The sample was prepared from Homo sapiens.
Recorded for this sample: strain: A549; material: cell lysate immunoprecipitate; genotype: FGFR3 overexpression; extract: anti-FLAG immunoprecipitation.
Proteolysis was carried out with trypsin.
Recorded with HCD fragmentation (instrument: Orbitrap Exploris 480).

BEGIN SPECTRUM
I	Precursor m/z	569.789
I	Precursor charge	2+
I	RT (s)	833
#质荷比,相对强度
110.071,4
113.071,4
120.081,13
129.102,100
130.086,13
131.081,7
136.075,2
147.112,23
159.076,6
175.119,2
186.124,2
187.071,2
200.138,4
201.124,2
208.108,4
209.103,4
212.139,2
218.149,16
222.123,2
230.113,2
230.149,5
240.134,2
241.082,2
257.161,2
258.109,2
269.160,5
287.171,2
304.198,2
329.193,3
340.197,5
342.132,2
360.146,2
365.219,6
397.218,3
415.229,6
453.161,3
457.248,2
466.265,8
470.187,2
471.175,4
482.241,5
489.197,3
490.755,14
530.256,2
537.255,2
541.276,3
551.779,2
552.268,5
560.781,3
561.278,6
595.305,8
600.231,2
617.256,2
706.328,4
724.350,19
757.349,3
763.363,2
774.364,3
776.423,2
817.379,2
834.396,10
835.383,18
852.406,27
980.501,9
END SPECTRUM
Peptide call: GTKQEETFAK
Match confidence: secure
Close rivals: none in contention
Elemental formula: C49H79N13O18 | Matched intensity: 81% | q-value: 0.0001 | Precursor neutral mass: 1137.563 Da
Fragment ions: 129.102 is y1-18; 852.406 is y7; 147.112 is y1; 724.350 is y6; 835.383 is y7-17; 218.149 is y2; 490.755 is y8(2+); 120.081 is immonium F; 130.086 is y1-17; 834.396 is y7-18; 980.501 is y8; 466.265 is y4; 595.305 is y5; 131.081 is a2; 415.229 is b4; 365.219 is y3; 159.076 is b2; 561.278 is precursor-17(2+); 230.149 is internal-TK; 482.241 is y8-17(2+); 269.160 is b3-18; 200.138 is y2-18; 397.218 is b4-18; 774.364 is b7; 541.276 is y9(2+); 560.781 is precursor-18(2+); 230.113 is internal-QE-28; 201.124 is y2-17; 257.161 is internal-KQ; 212.139 is internal-TK-18; 287.171 is b3; 258.109 is internal-QE